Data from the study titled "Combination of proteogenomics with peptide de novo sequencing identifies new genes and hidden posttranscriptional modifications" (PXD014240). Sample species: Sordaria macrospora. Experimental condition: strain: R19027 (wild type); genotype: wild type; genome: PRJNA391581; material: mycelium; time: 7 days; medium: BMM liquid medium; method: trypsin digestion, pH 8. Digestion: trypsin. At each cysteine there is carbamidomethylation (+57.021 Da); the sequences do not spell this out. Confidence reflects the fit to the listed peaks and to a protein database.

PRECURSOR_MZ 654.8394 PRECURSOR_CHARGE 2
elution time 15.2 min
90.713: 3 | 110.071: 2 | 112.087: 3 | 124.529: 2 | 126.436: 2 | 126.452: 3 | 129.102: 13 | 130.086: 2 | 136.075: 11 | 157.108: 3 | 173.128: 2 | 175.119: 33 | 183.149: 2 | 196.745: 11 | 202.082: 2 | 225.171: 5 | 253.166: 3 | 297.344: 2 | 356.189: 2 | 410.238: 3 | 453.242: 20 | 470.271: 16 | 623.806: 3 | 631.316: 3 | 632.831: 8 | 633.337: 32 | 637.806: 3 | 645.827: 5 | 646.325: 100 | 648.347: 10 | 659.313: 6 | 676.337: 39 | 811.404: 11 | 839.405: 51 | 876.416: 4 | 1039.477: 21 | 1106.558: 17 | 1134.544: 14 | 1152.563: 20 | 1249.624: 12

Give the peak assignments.
imm R-17 (112.09), imm Y (136.08), y1-18 (157.11), y1 (175.12), b2-17 (253.17), y3-17 (356.19), y4-17 (453.24), y4 (470.27), y5 (633.34), prec-18^2 (645.83), prec-17^2 (646.33), a5 (648.35), b5-17 (659.31), b5 (676.34), a6 (811.40), b6 (839.41), y7 (876.42), y8 (1039.48), a9 (1106.56), b9 (1134.54), y9 (1152.56)

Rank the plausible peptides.
RIYNEYPPTR - confident

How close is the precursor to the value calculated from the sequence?
The deviation from the calculated m/z of 654.8384 is +1.5 ppm.

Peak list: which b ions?
b5, b6 and b9.

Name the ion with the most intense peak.
The signal at m/z 646.325 corresponds to prec-17^2, namely the whole peptide after loss of ammonia.